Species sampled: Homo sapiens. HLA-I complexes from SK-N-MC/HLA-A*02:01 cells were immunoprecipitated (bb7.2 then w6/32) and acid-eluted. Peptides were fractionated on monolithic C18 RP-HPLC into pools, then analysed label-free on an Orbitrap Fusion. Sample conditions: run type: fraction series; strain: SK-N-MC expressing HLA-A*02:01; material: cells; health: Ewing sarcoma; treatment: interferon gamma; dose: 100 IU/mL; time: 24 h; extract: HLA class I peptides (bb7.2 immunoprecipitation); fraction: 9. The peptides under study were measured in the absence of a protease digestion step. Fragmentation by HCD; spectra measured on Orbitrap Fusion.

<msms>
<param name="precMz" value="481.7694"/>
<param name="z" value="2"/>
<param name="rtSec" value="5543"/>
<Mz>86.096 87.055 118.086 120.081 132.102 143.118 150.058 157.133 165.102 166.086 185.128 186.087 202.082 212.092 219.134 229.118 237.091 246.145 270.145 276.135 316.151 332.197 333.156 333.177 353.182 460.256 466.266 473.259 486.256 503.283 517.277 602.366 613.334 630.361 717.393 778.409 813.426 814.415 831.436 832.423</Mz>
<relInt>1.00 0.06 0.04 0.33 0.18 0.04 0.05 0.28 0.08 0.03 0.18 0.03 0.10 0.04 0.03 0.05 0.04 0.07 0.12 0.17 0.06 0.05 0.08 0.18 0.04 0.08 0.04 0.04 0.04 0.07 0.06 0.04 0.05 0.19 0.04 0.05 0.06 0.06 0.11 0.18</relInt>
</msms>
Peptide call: ALFQGLSNI
Assignment confidence: almost certain, 99%
Other candidates: none
PTMs: none | Calculated mass: 961.5233 Da | Error: +1.0 ppm | Share of listed intensity explained: 84% | Taxon: Homo sapiens
Fragment ions:
  132.10 y1
  246.15 y2
  333.18 y3
  503.28 y5
  778.41 y7
  185.13 b2
  332.20 b3
  460.26 b4
  517.28 b5
  630.36 b6
  717.39 b7
  831.44 b8
  229.12 y2-NH3
  316.15 y3-NH3
  486.26 y5-NH3
  613.33 b6-NH3
  813.43 b8-H2O
  814.42 b8-NH3
  157.13 a2
  602.37 a6
  473.26 p-NH3^2
  186.09 int. QG
  202.08 int. SN
  276.14 int. FQ
  333.16 int. FQG
  86.10 immonium L/I
  87.06 immonium N
  120.08 immonium F